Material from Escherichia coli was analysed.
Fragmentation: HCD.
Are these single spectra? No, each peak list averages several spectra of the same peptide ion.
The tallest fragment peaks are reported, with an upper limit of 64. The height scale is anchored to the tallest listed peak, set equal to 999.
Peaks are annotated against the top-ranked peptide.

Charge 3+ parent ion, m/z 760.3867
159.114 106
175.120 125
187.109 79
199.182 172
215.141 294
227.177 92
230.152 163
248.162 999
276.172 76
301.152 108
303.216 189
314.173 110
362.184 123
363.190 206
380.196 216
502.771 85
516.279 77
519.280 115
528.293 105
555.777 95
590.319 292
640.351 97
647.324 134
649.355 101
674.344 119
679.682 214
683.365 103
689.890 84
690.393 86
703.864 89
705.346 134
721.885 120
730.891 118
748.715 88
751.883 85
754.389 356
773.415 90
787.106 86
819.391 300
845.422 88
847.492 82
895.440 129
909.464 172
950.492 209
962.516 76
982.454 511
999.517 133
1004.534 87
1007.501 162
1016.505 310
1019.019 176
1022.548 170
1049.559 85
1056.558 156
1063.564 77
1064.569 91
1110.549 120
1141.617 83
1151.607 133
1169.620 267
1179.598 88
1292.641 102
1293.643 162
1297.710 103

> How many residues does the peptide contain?
19 amino acid residues.

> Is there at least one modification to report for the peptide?
No reportable modification.

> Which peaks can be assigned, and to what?
* 248.162 = y2
* 363.190 = y3
* 519.280 = y5
* 590.319 = y6
* 705.346 = y7
* 819.391 = y8
* 982.454 = y9
* 1110.549 = y10
* 555.777 = y10²⁺
* 950.492 = y16²⁺
* 1019.019 = y17²⁺
* 679.682 = y17³⁺
* 380.196 = b3
* 683.365 = b5
* 909.464 = b7
* 1022.548 = b8
* 1169.620 = b9
* 1297.710 = b10
* 649.355 = b10²⁺
* 730.891 = b11²⁺
* 845.422 = b13²⁺
* 1016.505 = b17²⁺
* 230.152 = y2-H2O
* 362.184 = b3-H2O
* 1004.534 = b8-H2O
* 502.771 = b8-H2O²⁺
* 1151.607 = b9-H2O
* 640.351 = b10-H2O²⁺
* 721.885 = b11-H2O²⁺
* 1007.501 = b17-H2O²⁺
* 215.141 = a2
* 1141.617 = a9
* 754.389 = precursor-H2O³⁺
* 276.172 = int. FK

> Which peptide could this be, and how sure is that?
EIHFRPELFKYNDAGVDTK (prob. 0.99)